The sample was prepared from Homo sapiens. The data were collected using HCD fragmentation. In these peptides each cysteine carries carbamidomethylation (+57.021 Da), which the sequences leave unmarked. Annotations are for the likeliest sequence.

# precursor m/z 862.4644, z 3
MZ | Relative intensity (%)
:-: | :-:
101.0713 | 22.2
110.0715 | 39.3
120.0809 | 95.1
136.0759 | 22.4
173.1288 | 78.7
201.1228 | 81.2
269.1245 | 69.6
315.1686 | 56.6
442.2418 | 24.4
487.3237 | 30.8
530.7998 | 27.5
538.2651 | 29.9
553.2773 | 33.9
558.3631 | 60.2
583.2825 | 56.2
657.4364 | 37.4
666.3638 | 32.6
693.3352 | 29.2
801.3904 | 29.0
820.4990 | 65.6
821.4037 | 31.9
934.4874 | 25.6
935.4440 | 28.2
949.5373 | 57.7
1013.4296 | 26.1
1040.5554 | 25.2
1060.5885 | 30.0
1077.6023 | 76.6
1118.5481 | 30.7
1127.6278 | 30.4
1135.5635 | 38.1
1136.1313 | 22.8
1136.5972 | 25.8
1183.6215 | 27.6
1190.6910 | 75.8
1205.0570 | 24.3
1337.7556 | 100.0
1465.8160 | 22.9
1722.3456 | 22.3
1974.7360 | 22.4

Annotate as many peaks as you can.
1337.76 = y11 | 120.08 = F immonium | 201.12 = b2 | 173.13 = a2 | 1077.60 = y9 | 1190.69 = y10 | 269.12 = NPG internal | 820.50 = y7 | 558.36 = y5 | 949.54 = y8 | 315.17 = b3 | 583.28 = b6 | 1135.56 = b11 | 657.44 = y6 | 553.28 = PVNNQ internal | 666.36 = PVNNQI internal | 487.32 = y4 | 1118.55 = b11-NH3 | 1060.59 = y9-NH3 | 530.80 = y9-NH3^2 | 1136.13 = y20^2 | 136.08 = Y immonium | 101.07 = Q immonium

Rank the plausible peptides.
SLNPGNPVNNQIFLQEYVANLLK
P(correct): 0.99
Other contenders: nothing close

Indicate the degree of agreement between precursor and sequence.
The computed m/z is 862.4623; the error is therefore +2.5 ppm.